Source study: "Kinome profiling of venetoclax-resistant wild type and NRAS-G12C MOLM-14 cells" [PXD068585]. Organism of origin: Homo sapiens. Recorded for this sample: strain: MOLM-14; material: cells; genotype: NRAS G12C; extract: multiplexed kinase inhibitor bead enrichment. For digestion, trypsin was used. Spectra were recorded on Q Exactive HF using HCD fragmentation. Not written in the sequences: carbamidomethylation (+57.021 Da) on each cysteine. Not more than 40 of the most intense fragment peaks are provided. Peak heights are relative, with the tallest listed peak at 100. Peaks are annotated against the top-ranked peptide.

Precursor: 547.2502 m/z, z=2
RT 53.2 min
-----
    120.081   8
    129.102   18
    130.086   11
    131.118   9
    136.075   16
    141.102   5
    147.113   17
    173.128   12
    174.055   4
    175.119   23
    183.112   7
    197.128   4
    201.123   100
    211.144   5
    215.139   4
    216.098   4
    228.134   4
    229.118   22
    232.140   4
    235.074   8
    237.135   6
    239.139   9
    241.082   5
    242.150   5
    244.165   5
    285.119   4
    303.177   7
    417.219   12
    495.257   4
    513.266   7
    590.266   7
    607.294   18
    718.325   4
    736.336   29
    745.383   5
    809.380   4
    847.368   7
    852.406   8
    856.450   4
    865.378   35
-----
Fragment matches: y_1 +R = 175.12 | y_2 +Q = 303.18 | y_3 +N = 417.22 | y_4 +W[Trp->Kynurenin] = 607.29 | y_5 +E = 736.34 | y_6 +E = 865.38 | b_2 +DL = 229.12 | y_4-NH3 = 590.27 | y_5-H2O = 718.33 | y_6-H2O = 847.37 | a_2 = 201.12
Putative IDs: {"DLEEW[Trp->Kynurenin]NQR": "90%"}
Modified residues: oxidation to kynurenine on W5
Molecular formula: C45H68N14O18
Monoisotopic mass: 1092.4836 Da
Bonds covered: 6 of 7
Protein: Clathrin light chain B (CLTB, P09497)
Position in protein: 135-142
Species: Homo sapiens